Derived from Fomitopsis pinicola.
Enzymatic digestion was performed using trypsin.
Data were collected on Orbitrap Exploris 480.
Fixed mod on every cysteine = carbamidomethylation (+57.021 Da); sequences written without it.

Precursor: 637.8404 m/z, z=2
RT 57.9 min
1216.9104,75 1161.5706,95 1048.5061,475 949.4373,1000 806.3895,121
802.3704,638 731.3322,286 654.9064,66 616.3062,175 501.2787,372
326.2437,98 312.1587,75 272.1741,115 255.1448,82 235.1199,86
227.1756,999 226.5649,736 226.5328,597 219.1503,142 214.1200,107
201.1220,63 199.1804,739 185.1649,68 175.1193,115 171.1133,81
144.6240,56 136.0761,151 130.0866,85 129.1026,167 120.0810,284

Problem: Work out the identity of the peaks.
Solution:
120.0810 Imm-F
175.1193 y1
199.1804 a2
227.1756 b2
255.1448 y2-NH3
272.1741 y2
326.2437 b3
501.2787 y4
616.3062 y5
731.3322 y6
802.3704 y7
949.4373 y8
1048.5061 y9

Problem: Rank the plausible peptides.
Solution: LLVFADDTQPR - very high, 99%

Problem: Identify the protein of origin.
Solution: Pre-mRNA-splicing factor RSE1 (DAEQUDRAFT_770201, A0A165L1G2, Daedalea quercina), residues 1016 to 1026 (other genes whose proteins hold it: 1).